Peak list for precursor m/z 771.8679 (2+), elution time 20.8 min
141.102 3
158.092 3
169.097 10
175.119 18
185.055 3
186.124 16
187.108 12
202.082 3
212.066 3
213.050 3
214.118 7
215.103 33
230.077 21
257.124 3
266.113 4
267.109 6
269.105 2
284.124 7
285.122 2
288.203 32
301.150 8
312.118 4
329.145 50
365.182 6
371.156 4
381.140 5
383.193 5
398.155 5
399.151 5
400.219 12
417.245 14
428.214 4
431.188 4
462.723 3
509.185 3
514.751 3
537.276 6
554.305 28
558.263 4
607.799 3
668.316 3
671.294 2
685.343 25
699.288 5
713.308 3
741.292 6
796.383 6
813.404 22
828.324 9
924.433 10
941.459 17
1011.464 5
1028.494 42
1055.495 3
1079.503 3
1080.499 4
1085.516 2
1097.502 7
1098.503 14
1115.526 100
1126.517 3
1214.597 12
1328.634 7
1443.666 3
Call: VDNVSSQQMHEIR (0.99)
PTMs: none
Precursor error: -2.8 ppm
Matched intensity: 83%
Bond coverage: 12 of 12
Protein match: 60S acidic ribosomal protein P0 (MMYC01_207371, A0A175VXJ7)
Organism: Madurella mycetomatis
Observed mass: 1541.721 Da
Cleavage: one end was not made by the enzyme
Order not shown by the fragments: none
Annotation: 1115.526 [y9], 329.145 [b3], 1028.494 [y8], 215.103 [b2], 288.203 [y2], 554.305 [y4], 685.343 [y5], 813.404 [y6], 230.077 [int DN], 175.119 [y1], 941.459 [y7], 186.124 [int NV-CO], 417.245 [y3], 1098.503 [y9-NH3], 400.219 [y3-NH3], 187.108 [a2], 1214.597 [y10], 924.433 [y7-NH3], 301.150 [a3], 214.118 [int NV], 1328.634 [y11], 267.109 [int HE], 537.276 [y4-NH3], 796.383 [y6-NH3], 1011.464 [y8-NH3], 428.214 [b4], 558.263 [y9 2+], 431.188 [int SSQQ], 312.118 [b3-NH3], 202.082 [int DN-CO], 257.124 [int QQ], 158.092 [y1-NH3], 713.308 [b7-NH3], 514.751 [y8 2+], 607.799 [y10 2+], 462.723 [y7-NH3 2+], 1443.666 [y12], 668.316 [y5-NH3], 269.105 [int MH]

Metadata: Sample species: Madurella mycetomatis. Experimental condition: strain: MM55; material: mycelia; treatment: iron limitation; time: 7 days; medium: iron-deplete yeast nitrogen base with glucose and glutamine, pH 6.5; extract: SDS lysate, FASP tryptic digest. Protease: trypsin. Fragmentation by HCD; spectra measured on Q Exactive.